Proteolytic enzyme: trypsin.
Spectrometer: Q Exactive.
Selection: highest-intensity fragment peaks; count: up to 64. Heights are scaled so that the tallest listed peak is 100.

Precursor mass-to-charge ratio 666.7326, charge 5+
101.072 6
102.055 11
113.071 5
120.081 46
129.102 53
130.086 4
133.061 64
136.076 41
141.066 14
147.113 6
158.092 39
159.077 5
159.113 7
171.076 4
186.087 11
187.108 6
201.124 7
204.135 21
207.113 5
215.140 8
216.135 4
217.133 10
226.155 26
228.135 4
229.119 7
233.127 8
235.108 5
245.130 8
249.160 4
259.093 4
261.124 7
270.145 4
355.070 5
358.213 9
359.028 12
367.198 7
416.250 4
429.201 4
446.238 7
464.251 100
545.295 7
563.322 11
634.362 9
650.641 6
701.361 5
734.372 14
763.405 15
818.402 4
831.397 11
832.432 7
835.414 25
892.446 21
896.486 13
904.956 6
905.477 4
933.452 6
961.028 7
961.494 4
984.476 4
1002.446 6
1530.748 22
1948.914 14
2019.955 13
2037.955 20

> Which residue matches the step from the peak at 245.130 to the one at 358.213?
With a residue mass of 113.084, leucine or isoleucine (L/I) matches the gap of 113.083.

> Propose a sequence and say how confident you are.
PFLMKPNHHELGEMFGTAITSVEEAVPYGK (99%)

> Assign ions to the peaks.
102.055 → Imm-E
120.081 → Imm-F
129.102 → y1-H2O
130.086 → y1-NH3
136.076 → Imm-Y
141.066 → internal GT-H2O
147.113 → y1
159.077 → internal GT
187.108 → y2-NH3
201.124 → internal VE-CO
204.135 → y2
215.140 → internal IT
217.133 → a2
226.155 → internal KP
229.119 → internal VE
233.127 → internal PY-CO
245.130 → b2
259.093 → internal EE
261.124 → internal PY
358.213 → b3
367.198 → y3
429.201 → internal ELGE
446.238 → y4-H2O
464.251 → y4
563.322 → y5
634.362 → y6
701.361 → b12 2+
763.405 → y7
831.397 → b14 2+
892.446 → y8
933.452 → b16 2+
984.476 → y19-H2O 2+
1530.748 → b13
1948.914 → b17-H2O
2019.955 → b18-H2O
2037.955 → b18